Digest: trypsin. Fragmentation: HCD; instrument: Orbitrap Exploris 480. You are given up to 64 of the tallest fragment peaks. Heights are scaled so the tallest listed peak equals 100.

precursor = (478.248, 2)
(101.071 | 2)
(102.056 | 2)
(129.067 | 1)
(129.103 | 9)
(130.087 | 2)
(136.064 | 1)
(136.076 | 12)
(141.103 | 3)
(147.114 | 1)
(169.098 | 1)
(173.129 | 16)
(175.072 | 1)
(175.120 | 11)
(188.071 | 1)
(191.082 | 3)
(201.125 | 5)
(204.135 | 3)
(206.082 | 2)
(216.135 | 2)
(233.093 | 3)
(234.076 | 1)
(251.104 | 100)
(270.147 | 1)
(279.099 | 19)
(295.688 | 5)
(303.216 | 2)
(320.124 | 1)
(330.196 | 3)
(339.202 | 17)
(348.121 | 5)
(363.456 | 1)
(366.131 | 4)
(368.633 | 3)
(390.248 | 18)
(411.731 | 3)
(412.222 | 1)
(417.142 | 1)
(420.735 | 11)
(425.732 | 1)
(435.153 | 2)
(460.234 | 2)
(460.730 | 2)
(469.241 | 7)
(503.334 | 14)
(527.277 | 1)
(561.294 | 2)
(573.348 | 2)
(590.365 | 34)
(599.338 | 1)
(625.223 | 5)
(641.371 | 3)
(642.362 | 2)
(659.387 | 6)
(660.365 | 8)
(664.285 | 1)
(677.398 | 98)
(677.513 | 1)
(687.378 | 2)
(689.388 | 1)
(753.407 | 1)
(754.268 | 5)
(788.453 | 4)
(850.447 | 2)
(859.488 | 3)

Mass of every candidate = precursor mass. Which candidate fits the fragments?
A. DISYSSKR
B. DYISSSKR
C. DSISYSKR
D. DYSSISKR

Result: D, DYSSISKR. Matching b and y ions: 4 for A, 7 for B, 4 for C and 11 for D.

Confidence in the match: 99%
What each peak is: {"175.120": "y1", "303.216": "y2", "390.248": "y3", "503.334": "y4", "590.365": "y5", "295.688": "y5^2", "677.398": "y6", "339.202": "y6^2", "420.735": "y7^2", "279.099": "b2", "366.131": "b3", "659.387": "y6-H2O", "660.365": "y6-NH3", "330.196": "y6-H2O^2", "411.731": "y7-H2O^2", "412.222": "y7-NH3^2", "348.121": "b3-H2O", "435.153": "b4-H2O", "251.104": "a2", "469.241": "precursor-H2O^2", "173.129": "internal SI-CO", "175.072": "internal SS", "201.125": "internal SI", "216.135": "internal SK", "136.076": "Imm-Y"}